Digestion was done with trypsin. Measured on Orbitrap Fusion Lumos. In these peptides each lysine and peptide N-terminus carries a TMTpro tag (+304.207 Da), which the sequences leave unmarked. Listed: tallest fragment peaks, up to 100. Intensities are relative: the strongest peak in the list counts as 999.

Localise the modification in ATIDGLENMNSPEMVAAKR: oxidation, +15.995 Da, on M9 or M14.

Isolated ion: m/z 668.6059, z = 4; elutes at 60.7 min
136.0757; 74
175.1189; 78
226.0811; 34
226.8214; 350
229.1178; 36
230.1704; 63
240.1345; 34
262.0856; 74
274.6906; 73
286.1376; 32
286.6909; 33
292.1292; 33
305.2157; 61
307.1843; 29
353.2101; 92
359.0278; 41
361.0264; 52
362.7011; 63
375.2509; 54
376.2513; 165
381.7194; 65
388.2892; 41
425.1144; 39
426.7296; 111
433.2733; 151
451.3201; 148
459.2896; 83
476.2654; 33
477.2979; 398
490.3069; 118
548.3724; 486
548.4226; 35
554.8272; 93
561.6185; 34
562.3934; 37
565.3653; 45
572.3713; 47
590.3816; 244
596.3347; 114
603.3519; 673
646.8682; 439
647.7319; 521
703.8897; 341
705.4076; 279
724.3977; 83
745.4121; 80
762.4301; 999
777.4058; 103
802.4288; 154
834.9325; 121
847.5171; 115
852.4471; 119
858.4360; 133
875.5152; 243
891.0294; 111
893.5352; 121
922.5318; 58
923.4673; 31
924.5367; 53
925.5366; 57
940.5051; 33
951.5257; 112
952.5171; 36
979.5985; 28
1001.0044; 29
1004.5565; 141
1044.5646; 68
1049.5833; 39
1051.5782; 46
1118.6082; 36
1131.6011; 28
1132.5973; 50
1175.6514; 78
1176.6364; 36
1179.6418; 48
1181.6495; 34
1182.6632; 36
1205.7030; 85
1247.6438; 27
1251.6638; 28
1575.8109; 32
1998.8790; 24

The modification is assigned to M9: ATIDGLENM(+15.99)NSPEMVAAKR. The evidence from y8++ at 603.3519, y9++ at 646.8682 and y10++ at 703.8897 fits M9 and not M14.

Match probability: 99%
What each peak is: y1 at 175.1189; y3+++ at 226.8214; internal ID at 229.1178; internal NM(+15.99) at 262.0856; internal IDG at 286.1376; cleaved tag at 305.2157; y4++ at 375.2509; b1 at 376.2513; b2-H2O at 459.2896; b2 at 477.2979; y6++ at 490.3069; y7++ at 554.8272; b3-H2O at 572.3713; b3 at 590.3816; y8++ at 603.3519; y9++ at 646.8682; y10++ at 703.8897; b4 at 705.4076; y11-CH4SO++ at 745.4121; b5 at 762.4301; y11++ at 777.4058; a6 at 847.5171; b6 at 875.5152; y6 at 979.5985; b7 at 1004.5565; b8 at 1118.6082; y8 at 1205.7030
Probable co-eluting peptide: QYQQVIDNYPK/3 at m/z 668.71, with y1 at 451.3201; y2 at 548.3724; b2 at 596.3347; b3 at 724.3977; b4 at 852.4471; y5 at 940.5051; b5 at 951.5257